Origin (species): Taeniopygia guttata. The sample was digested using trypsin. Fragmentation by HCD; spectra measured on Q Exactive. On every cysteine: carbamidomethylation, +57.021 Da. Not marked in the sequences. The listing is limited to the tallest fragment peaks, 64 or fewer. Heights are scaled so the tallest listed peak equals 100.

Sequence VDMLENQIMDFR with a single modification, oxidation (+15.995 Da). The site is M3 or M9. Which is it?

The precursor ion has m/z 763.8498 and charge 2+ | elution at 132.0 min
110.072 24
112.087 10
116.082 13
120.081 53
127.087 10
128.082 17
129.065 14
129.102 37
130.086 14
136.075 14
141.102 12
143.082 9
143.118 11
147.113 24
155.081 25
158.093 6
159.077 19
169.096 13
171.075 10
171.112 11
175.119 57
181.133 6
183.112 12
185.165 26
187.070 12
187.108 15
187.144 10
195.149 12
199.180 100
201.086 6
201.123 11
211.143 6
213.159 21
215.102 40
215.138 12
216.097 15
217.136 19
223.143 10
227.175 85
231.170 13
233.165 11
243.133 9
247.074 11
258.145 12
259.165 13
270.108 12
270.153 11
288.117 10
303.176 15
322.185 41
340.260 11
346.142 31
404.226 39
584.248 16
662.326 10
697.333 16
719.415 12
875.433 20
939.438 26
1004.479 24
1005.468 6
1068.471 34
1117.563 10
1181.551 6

M9 carries the modification: VDMLENQIM(ox)DFR. For b3 at 346.142, y7 at 939.438 and y8 at 1068.471, M9 gives a match and placement on M3 gives none.

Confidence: confident, 99%
Peak labels: 175.119 is y1; 322.185 is y2; 584.248 is y4; 697.333 is y5; 939.438 is y7; 1068.471 is y8; 1181.551 is y9; 215.102 is b2; 346.142 is b3; 158.093 is y1-NH3; 875.433 is y7-CH4SO; 1004.479 is y8-CH4SO; 1117.563 is y9-CH4SO; 187.108 is a2; 112.087 is immonium R-NH3; 120.081 is immonium F